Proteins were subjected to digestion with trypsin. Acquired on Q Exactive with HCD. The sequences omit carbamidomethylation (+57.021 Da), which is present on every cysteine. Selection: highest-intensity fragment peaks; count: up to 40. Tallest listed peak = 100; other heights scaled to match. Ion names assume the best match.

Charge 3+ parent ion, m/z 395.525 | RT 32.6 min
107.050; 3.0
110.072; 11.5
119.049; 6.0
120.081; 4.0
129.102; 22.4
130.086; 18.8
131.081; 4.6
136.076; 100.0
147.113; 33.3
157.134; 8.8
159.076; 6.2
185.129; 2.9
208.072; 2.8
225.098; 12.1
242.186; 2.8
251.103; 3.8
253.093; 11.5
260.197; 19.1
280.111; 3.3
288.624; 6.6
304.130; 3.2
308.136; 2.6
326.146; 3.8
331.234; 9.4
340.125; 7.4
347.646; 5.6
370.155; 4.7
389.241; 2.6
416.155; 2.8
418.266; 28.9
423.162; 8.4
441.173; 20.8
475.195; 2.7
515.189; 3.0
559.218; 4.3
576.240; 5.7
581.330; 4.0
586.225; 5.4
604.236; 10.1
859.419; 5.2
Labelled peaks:
m/z 110.072: Imm-H
m/z 129.102: y1-H2O
m/z 130.086: y1-NH3
m/z 131.081: SA-CO internal
m/z 136.076: Imm-Y
m/z 147.113: y1
m/z 157.134: AL-CO internal
m/z 159.076: SA internal
m/z 185.129: AL internal
m/z 225.098: SH internal
m/z 242.186: y2-H2O
m/z 251.103: YS internal
m/z 253.093: HD internal
m/z 260.197: y2
m/z 308.136: b3-H2O
m/z 326.146: b3
m/z 331.234: y3
m/z 340.125: SHD internal
m/z 416.155: HDY internal
m/z 418.266: y4
m/z 423.162: b4-H2O
m/z 441.173: b4
m/z 576.240: a5
m/z 581.330: y5
m/z 586.225: b5-H2O
m/z 604.236: b5
m/z 859.419: y7
Best candidate: TSHDYYSALK, probability 0.99
Elemental formula: C53H77N13O18
Monoisotopic mass: 1183.5510 Da
Matched intensity: 88%
Bond coverage: 7 of 9
Neutral mass: 1183.553 Da